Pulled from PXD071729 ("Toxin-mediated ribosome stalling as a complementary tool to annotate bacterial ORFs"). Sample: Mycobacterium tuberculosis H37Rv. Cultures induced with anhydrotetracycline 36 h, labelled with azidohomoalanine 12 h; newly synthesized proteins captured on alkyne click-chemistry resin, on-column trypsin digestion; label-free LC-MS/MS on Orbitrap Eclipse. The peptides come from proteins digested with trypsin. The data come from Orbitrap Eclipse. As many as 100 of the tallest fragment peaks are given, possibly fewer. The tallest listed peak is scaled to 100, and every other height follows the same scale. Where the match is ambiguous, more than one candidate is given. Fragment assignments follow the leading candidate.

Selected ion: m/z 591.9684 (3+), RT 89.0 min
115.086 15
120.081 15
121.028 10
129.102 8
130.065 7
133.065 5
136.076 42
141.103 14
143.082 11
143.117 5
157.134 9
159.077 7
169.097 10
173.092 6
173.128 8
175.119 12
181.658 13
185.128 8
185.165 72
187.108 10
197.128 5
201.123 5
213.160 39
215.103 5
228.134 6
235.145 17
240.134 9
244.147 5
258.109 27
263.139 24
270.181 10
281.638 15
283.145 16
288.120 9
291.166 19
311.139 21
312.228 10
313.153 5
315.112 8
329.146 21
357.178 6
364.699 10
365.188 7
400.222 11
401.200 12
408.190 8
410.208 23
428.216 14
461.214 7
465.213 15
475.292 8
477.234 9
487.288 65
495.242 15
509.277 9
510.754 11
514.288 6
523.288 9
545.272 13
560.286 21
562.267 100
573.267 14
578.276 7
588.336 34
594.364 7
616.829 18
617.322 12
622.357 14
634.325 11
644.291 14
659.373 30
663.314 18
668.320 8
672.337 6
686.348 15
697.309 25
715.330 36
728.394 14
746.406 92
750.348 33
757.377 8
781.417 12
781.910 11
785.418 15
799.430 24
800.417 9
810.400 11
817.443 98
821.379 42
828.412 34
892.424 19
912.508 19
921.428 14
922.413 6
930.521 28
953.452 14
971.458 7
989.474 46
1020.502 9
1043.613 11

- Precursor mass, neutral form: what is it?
  1772.883 Da, the result of (m/z minus 1.00728) times 3.

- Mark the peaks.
  408.190	y3 +C[Carbamidomethyl]TK
465.213	y4 +G
562.267	y5 +P
281.638	y5++
663.314	y6 +T
750.348	y7 +S
821.379	y8 +A
892.424	y9 +A
989.474	y10 +P
495.242	y10++
213.160	b2 +VI
312.228	b3 +V
475.292	b4 +Y
622.357	b5 +F
785.418	b6 +Y
129.102	y1-H2O
971.458	y10-H2O
185.165	a2
594.364	a5
240.134	internal-PAA
315.112	internal-PGC[Carbamidomethyl]
357.178	internal-ASTP
410.208	internal-VYF
428.216	internal-PAAST
523.288	internal-IVYF
573.267	internal-VYFY
120.081	immonium F
136.076	immonium Y

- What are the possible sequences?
  VIVYFYPAASTPGC[Carbamidomethyl]TK - 99%

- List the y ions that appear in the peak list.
  y3, y4, y5, y6, y7, y8, y9 and y10.